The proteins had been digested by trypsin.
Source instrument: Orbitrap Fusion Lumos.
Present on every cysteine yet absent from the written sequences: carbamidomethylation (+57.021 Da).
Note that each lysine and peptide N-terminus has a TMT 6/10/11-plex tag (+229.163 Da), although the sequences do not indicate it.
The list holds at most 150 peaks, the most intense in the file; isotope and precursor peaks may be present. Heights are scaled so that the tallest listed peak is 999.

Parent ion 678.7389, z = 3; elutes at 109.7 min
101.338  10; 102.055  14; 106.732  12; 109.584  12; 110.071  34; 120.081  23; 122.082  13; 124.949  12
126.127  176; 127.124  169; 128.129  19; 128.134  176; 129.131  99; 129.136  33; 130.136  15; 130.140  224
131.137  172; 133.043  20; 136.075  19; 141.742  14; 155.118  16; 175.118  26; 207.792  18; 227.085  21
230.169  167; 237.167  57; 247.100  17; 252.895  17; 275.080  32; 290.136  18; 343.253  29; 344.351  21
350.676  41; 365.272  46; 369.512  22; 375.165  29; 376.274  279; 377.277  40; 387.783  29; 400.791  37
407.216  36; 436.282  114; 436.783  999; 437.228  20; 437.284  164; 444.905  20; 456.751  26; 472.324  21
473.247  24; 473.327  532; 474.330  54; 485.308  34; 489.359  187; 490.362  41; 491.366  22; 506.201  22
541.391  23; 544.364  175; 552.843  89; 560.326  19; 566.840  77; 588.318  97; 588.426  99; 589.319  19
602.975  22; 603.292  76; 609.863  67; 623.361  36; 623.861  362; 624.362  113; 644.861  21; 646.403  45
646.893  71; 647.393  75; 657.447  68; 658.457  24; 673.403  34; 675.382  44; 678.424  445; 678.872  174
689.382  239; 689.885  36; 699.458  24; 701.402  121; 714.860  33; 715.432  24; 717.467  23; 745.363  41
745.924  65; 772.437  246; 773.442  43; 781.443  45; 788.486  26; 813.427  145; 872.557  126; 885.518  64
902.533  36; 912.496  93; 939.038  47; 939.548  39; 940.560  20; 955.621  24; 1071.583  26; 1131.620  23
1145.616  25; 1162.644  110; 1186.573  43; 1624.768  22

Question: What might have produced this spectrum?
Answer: KGLDPYNMLAPK
Confidence: high, 99%

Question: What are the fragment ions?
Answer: b4^2 436.783, y2 473.327, b7^2 623.861, y1 376.274, b10-H2O^2 772.437, b8^2 689.382, reporter 130.140, reporter 126.127, reporter 128.134, y3 544.364, reporter 131.137, reporter 127.124, intact tag 230.169, b4^2 iso1 437.284, b4 872.557, b7^2 iso1 624.362, y8 1162.644, reporter 129.131, b6^2 566.840, y4 657.447, b9^2 745.924, y2^2 237.167, y2 iso1 474.330, b10^2 781.443, y1 iso1 377.277, b8^2 iso1 689.885, y6 902.533, b5^2 485.308, reporter 129.136, int PYN 375.165, y5 788.486, y8-NH3 1145.616, y4 iso1 658.457, int PYNM 506.201, immonium Y 136.075, reporter 128.129, reporter 130.136

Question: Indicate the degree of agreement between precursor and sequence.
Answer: The calculated value is m/z 678.7390, and the resulting error is -0.2 ppm.

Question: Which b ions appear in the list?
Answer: b4, b5, b6, b7, b8, b9 and b10.

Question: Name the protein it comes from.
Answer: Cytochrome c oxidase subunit 5B, mitochondrial (COX5B, A0ABI7XUB4), residues 57 to 68.